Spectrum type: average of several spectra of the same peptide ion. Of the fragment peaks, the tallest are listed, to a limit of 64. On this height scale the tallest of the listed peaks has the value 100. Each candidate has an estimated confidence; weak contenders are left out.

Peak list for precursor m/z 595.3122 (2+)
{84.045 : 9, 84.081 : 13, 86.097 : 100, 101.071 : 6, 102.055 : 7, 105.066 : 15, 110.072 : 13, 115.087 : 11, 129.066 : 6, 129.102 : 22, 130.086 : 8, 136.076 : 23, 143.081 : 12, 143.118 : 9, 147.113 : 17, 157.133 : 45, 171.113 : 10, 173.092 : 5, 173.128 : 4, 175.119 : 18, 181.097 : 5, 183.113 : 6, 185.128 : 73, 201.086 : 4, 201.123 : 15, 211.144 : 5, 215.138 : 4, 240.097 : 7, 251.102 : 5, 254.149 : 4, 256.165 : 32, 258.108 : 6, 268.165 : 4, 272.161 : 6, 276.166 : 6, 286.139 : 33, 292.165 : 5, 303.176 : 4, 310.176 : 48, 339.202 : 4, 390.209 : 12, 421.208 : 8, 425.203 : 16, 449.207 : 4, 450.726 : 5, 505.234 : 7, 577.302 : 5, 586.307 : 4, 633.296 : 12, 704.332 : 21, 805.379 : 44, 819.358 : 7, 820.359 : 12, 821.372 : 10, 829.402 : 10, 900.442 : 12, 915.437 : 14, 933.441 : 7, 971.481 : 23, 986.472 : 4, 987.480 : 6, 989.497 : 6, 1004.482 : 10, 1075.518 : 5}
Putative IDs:
1. LAAI[+15.9949]TAQDSQR	0.99
Modified residues: oxidation on I4
Backbone bonds with an ion: 9 of 10
Protein match: 5-methyltetrahydropteroyltriglutamate--homocysteine methyltransferase (metE, P25665)
Position in protein: 396-406
Assignments:
{84.045 : 9 [immonium Q-NH3], 84.081 : 13 [n/a], 86.097 : 100 [immonium L/I], 101.071 : 6 [immonium Q], 102.055 : 7 [n/a], 105.066 : 15 [n/a], 110.072 : 13 [n/a], 115.087 : 11 [int AA-CO], 129.066 : 6 [n/a], 129.102 : 22 [n/a], 130.086 : 8 [n/a], 136.076 : 23 [n/a], 143.081 : 12 [int AA], 143.118 : 9 [n/a], 147.113 : 17 [n/a], 157.133 : 45 [a2], 171.113 : 10 [n/a], 173.092 : 5 [int TA], 173.128 : 4 [int AI[+15.9949]-CO], 175.119 : 18 [y1], 181.097 : 5 [n/a], 183.113 : 6 [n/a], 185.128 : 73 [b2], 201.086 : 4 [n/a], 201.123 : 15 [int AI[+15.9949]], 211.144 : 5 [n/a], 215.138 : 4 [n/a], 240.097 : 7 [n/a], 251.102 : 5 [n/a], 254.149 : 4 [n/a], 256.165 : 32 [b3], 258.108 : 6 [n/a], 268.165 : 4 [n/a], 272.161 : 6 [int AAI[+15.9949]], 276.166 : 6 [n/a], 286.139 : 33 [n/a], 292.165 : 5 [n/a], 303.176 : 4 [y2], 310.176 : 48 [n/a], 339.202 : 4 [n/a], 390.209 : 12 [y3], 421.208 : 8 [n/a], 425.203 : 16 [n/a], 449.207 : 4 [n/a], 450.726 : 5 [n/a], 505.234 : 7 [y4], 577.302 : 5 [n/a], 586.307 : 4 [prec-H2O 2+], 633.296 : 12 [y5], 704.332 : 21 [y6], 805.379 : 44 [y7], 819.358 : 7 [n/a], 820.359 : 12 [n/a], 821.372 : 10 [n/a], 829.402 : 10 [n/a], 900.442 : 12 [n/a], 915.437 : 14 [n/a], 933.441 : 7 [n/a], 971.481 : 23 [n/a], 986.472 : 4 [n/a], 987.480 : 6 [y9-H2O], 989.497 : 6 [n/a], 1004.482 : 10 [n/a], 1075.518 : 5 [n/a]}

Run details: The sample was sourced from Escherichia coli. Fragmentation used: HCD.